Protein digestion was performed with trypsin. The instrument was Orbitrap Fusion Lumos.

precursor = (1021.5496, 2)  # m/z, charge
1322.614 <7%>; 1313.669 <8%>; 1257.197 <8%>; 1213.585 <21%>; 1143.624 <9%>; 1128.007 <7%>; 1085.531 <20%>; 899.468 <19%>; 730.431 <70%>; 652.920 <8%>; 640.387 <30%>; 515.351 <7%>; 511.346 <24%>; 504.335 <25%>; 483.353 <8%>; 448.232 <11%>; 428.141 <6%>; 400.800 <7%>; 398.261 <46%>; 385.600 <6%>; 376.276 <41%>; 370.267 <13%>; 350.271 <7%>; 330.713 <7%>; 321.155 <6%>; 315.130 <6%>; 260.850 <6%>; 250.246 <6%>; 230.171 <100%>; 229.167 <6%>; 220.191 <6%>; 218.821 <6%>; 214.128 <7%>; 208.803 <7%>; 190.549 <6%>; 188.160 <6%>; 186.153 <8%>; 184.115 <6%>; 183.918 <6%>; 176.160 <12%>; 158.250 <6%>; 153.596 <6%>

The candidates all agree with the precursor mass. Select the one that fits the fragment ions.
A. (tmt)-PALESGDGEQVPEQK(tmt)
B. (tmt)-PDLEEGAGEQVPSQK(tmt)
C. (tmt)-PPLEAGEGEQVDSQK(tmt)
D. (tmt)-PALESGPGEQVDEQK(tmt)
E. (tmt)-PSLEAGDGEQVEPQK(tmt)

A - (tmt)-PALESGDGEQVPEQK(tmt).

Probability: 99%
Peak labels:
376.276  y1
504.335  y2
730.431  y4
1143.624  y8
398.261  b2
511.346  b3
640.387  b4
899.468  b7
1085.531  b9
1213.585  b10
370.267  a2
483.353  a3
315.130  int GEQ
230.171  whole tag